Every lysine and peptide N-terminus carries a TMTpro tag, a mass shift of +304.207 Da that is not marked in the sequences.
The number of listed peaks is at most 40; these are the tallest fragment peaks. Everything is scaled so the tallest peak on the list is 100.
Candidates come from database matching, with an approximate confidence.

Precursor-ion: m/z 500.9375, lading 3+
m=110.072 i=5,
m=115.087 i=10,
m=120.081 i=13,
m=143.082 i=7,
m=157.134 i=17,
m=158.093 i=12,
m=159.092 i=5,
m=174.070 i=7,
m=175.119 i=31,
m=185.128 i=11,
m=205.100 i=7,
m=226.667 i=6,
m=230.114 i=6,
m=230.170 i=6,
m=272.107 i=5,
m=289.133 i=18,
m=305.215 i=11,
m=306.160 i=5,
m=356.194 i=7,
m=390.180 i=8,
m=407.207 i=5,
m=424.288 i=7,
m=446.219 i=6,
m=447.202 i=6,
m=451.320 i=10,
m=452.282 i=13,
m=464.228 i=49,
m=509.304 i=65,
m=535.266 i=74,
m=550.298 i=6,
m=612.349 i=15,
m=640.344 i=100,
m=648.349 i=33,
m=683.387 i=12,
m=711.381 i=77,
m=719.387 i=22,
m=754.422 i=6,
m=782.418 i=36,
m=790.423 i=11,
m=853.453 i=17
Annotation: y(1) at 175.119 | y(2) at 306.160 | y(3) at 407.207 | y(4) at 464.228 | y(5) at 535.266 | y(6) at 648.349 | y(7) at 719.387 | y(8) at 790.423 | b(1) at 452.282 | b(2) at 509.304 | b(3) at 640.344 | b(4) at 711.381 | b(5) at 782.418 | b(6) at 853.453 | y(1)-NH3 at 158.093 | y(2)-NH3 at 289.133 | y(3)-NH3 at 390.180 | y(4)-H2O at 446.219 | y(4)-NH3 at 447.202 | a(1) at 424.288 | a(3) at 612.349 | a(4) at 683.387 | a(5) at 754.422 | int. AA-CO at 115.087 | int. AA at 143.082 | int. AL-CO at 157.134 | int. AL at 185.128 | int. AGT at 230.114 | immonium F at 120.081 | intact tag at 305.215
Peptide call: FGMAAALAGTMR (0.99)
PTMs: only the fixed ones; Monoisotopic mass: 1499.7913 Da; Mass error: -0.4 ppm; Bonds covered: 11 of 11; From protein: Very long-chain specific acyl-CoA dehydrogenase, mitochondrial (ACADVL, P49748); Organism: Homo sapiens; Precursor neutral mass: 1499.791 Da

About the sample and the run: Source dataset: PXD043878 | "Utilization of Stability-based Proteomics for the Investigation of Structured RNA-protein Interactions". The sample was taken from Homo sapiens. The sample: strain: LNCaP; material: nuclear lysate. Proteolysis was carried out with trypsin. Instrument and fragmentation method: Orbitrap Exploris 480, HCD.